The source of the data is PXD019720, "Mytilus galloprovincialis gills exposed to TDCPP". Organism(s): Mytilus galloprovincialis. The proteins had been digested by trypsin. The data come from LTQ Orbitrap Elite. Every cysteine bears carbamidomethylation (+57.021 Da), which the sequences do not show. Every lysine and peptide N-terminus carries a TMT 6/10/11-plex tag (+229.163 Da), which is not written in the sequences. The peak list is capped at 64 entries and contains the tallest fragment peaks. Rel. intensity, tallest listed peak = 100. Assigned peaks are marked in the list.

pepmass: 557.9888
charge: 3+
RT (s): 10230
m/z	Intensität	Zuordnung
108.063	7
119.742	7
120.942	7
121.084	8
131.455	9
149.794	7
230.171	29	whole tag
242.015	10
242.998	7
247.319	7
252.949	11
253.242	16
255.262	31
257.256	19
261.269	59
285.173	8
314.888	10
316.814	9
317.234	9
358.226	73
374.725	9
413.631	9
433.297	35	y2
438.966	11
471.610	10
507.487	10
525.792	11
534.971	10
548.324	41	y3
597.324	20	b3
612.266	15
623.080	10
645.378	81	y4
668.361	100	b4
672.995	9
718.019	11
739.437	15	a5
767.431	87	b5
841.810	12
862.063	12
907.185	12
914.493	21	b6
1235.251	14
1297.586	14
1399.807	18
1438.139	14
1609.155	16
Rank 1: FYGAVFLPDGK
Confidence: 0.99
Theoretical neutral mass: 1670.9438 Da
Error: +0.5 ppm
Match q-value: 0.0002
From protein: Uncharacterized protein (MGAL_10B014376, A0A8B6HNV5)
Residues: 26-36
Organism: Mytilus galloprovincialis